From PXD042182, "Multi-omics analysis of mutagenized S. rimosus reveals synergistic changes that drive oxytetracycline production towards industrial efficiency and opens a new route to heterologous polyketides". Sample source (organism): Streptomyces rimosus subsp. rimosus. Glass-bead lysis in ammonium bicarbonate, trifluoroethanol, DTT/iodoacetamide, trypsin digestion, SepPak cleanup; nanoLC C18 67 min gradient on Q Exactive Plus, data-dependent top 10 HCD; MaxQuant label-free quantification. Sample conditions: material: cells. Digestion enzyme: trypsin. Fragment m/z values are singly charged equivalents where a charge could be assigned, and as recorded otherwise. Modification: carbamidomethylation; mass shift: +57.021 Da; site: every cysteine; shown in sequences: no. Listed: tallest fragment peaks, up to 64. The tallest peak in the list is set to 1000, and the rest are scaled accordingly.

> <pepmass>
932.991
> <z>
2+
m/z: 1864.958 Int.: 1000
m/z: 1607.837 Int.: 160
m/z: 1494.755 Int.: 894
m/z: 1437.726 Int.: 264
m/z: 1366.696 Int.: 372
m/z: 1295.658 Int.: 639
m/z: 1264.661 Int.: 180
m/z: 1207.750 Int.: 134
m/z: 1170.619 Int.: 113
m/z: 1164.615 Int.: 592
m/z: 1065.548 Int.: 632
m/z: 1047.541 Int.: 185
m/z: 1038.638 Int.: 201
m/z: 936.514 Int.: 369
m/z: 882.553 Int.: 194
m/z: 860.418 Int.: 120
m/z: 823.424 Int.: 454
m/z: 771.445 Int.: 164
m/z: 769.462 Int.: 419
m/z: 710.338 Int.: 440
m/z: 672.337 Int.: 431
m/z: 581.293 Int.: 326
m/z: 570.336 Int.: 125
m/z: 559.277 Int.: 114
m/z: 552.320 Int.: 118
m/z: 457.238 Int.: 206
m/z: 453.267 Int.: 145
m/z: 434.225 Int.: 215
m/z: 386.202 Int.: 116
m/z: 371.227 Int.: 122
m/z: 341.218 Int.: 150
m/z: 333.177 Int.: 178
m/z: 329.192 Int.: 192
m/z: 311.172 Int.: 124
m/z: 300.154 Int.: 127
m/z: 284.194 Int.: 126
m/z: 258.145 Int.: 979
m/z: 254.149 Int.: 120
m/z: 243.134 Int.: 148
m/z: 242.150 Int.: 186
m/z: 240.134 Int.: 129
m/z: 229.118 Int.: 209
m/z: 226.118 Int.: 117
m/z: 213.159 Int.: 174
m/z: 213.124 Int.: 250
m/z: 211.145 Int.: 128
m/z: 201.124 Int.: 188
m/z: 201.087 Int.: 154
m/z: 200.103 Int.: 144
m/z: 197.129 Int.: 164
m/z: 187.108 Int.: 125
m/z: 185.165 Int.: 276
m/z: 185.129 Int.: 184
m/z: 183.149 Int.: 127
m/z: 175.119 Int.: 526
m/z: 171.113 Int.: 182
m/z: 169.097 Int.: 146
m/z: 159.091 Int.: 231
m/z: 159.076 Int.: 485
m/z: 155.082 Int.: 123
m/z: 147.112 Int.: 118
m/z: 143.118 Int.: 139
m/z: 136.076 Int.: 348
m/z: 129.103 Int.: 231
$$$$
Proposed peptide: SAVIGAAMVEILEFTGEK [confident]
Modifications: none; Molecular formula: C83H137N19O27S; Calculated monoisotopic mass: 1863.9652 Da; Share of listed intensity explained: 58%; Cleavages seen: 15 of 17
Marked peaks: y1 147.112, y3 333.177, y4 434.225, y5 581.293, y6 710.338, y7 823.424, y8 936.514, y9 1065.548, y10 1164.615, y11 1295.658, y12 1366.696, y13 1437.726, y14 1494.755, y15 1607.837, b2 159.076, b3 258.145, b4 371.227, y1-18 129.103, y9-18 1047.541, b3-18 240.134, b7-18 552.320, int(AV-28) 143.118, int(AV) 171.113, int(VI-28) 185.165, int(GAA) 200.103, int(VE-28) 201.124, int(VI) 213.159, int(VE) 229.118, int(IGA) 242.150, int(EI) 243.134, int(AVIG) 341.218